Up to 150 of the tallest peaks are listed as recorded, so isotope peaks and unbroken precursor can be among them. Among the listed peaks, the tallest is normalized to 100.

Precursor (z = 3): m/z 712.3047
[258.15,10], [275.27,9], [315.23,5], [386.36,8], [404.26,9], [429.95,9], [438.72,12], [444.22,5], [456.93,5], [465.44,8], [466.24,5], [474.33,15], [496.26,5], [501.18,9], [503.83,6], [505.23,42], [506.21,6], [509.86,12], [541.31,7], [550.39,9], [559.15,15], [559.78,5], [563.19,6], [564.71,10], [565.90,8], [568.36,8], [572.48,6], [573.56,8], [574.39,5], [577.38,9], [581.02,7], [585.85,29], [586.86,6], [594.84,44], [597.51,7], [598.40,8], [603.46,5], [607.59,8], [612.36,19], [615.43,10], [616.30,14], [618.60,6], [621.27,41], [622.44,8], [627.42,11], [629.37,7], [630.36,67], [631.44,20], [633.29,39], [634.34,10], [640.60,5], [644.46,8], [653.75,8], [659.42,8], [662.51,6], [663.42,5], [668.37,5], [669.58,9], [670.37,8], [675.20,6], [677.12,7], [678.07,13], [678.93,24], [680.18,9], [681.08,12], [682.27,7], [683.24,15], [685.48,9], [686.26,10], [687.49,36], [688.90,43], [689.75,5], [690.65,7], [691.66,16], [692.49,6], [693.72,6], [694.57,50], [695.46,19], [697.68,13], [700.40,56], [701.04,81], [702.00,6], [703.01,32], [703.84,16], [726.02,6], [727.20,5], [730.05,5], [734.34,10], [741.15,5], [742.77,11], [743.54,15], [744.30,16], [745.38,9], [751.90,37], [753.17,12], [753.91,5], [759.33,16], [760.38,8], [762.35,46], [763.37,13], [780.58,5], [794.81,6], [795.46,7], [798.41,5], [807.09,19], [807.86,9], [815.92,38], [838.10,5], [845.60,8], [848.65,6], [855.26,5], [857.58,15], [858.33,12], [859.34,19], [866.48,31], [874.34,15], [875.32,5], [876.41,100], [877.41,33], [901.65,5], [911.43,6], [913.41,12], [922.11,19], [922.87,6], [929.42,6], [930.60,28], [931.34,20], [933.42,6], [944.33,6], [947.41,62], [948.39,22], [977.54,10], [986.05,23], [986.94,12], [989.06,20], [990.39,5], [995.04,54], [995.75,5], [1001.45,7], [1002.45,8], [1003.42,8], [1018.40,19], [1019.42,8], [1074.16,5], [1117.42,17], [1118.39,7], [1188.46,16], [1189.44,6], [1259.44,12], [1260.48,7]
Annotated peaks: y2 +QK at 275.27, y3 +E at 404.26, y4 +T at 505.23, y5 +Q at 633.29, y6 +E at 762.35, y7 +N at 876.41, y7^2 at 438.72, y8 +A at 947.41, y8^2 at 474.33, y9 +A at 1018.40, y9^2 at 509.86, y12^2 +N[Deamidated]DQ at 688.90, b3 +GKE at 315.23, b4 +E at 444.22, b5 +G at 501.18, b7 +EE at 759.33, b8 +N[Deamidated] at 874.34, b10 +DQ at 1117.42, b10^2 at 559.15, b11 +A at 1188.46, b11^2 at 594.84, b12 +A at 1259.44, b12^2 at 630.36, b13^2 +N at 687.49, b14^2 +E at 751.90, b15^2 +Q at 815.92, b16^2 +T at 866.48, b17^2 +E at 931.34, b18^2 +Q at 995.04, y2-17 at 258.15, y5-17 at 616.30, y7-17 at 859.34, y8-18 at 929.42, b11-18^2 at 585.85, b12-18^2 at 621.27, b18-18^2 at 986.05, y6-18 or y13-18^2 at 744.30, y4+i at 506.21, y5+i at 634.34, b7+i at 760.38, y6+i at 763.37, b8+i at 875.32, y7+i at 877.41, y8+i at 948.39, y9+i at 1019.42, b10+i at 1118.39, b11+i at 1189.44, b12+i at 1260.48
Rank 1: GKEEGEEN[Deamidated]DQAANEQTEQK
Est. probability: 95%
Modified residues: deamidation on N8
Monoisotopic mass: 2133.8934 Da
Share of listed intensity explained: 51%
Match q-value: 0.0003
Order not fixed by the main ion series: G1-E3, D9-Q10

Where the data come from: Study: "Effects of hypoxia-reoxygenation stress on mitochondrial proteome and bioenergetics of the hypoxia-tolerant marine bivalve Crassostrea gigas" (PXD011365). Organism of origin: Magallana gigas. The digestion used trypsin. Fragment masses are of low resolution, good to about 0.5 m/z.